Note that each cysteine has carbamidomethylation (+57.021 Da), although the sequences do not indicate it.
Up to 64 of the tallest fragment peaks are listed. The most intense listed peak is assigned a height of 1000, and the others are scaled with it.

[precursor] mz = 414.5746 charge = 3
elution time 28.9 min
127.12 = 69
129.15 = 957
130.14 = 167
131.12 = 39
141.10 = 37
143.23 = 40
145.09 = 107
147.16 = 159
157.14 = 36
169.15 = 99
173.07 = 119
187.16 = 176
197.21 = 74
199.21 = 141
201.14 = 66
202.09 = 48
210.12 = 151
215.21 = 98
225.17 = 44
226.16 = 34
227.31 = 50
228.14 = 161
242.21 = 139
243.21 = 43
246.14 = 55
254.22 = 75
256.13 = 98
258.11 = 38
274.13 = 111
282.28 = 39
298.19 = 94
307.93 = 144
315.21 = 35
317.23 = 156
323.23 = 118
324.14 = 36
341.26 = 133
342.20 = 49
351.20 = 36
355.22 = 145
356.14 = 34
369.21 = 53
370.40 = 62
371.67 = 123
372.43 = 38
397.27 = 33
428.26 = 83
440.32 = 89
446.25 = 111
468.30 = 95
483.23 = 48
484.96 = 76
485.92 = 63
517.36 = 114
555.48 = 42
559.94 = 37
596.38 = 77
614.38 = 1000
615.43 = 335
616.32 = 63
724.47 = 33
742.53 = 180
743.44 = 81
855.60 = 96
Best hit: DGTLLKPAEGIK
Conf.: 99%
Calculated mass: 1240.7027 Da; Precursor error: -0.6 ppm; Share of listed intensity explained: 60%; Backbone bonds with an ion: 9 of 11; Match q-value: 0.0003; Organism: Homo sapiens; Precursor neutral mass: 1240.702 Da
Peak labels:
127.12 = 69 ?
129.15 = 957 y1-18
130.14 = 167 ?
131.12 = 39 ?
141.10 = 37 ?
143.23 = 40 ?
145.09 = 107 a2
147.16 = 159 y1
157.14 = 36 ?
169.15 = 99 ?
173.07 = 119 b2
187.16 = 176 ?
197.21 = 74 ?
199.21 = 141 ?
201.14 = 66 ?
202.09 = 48 ?
210.12 = 151 ?
215.21 = 98 ?
225.17 = 44 ?
226.16 = 34 ?
227.31 = 50 ?
228.14 = 161 ?
242.21 = 139 y2-18
243.21 = 43 ?
246.14 = 55 a3
254.22 = 75 ?
256.13 = 98 b3-18
258.11 = 38 ?
274.13 = 111 b3
282.28 = 39 ?
298.19 = 94 ?
307.93 = 144 y6^2+
315.21 = 35 ?
317.23 = 156 y3
323.23 = 118 ?
324.14 = 36 ?
341.26 = 133 ?
342.20 = 49 ?
351.20 = 36 ?
355.22 = 145 ?
356.14 = 34 ?
369.21 = 53 b4-18
370.40 = 62 ?
371.67 = 123 y7^2+
372.43 = 38 ?
397.27 = 33 ?
428.26 = 83 y8^2+ or y4-18
440.32 = 89 ?
446.25 = 111 y4
468.30 = 95 ?
483.23 = 48 ?
484.96 = 76 y9^2+
485.92 = 63 ?
517.36 = 114 y5
555.48 = 42 ?
559.94 = 37 ?
596.38 = 77 y6-18
614.38 = 1000 y6
615.43 = 335 y6 isotope
616.32 = 63 ?
724.47 = 33 y7-18
742.53 = 180 y7
743.44 = 81 y7 isotope
855.60 = 96 y8

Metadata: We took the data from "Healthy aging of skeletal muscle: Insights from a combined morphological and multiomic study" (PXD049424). Sample: Homo sapiens. Conditions of this sample: material: skeletal muscle biopsy; clinical group: healthy (no neuromuscular disorder); extract: whole tissue protein lysate, tryptic digest. Protease: trypsin. The fragmentation method was HCD, and the measurements were made on Orbitrap Fusion Lumos. Low-resolution MS/MS; allow 0.5 m/z on fragment masses.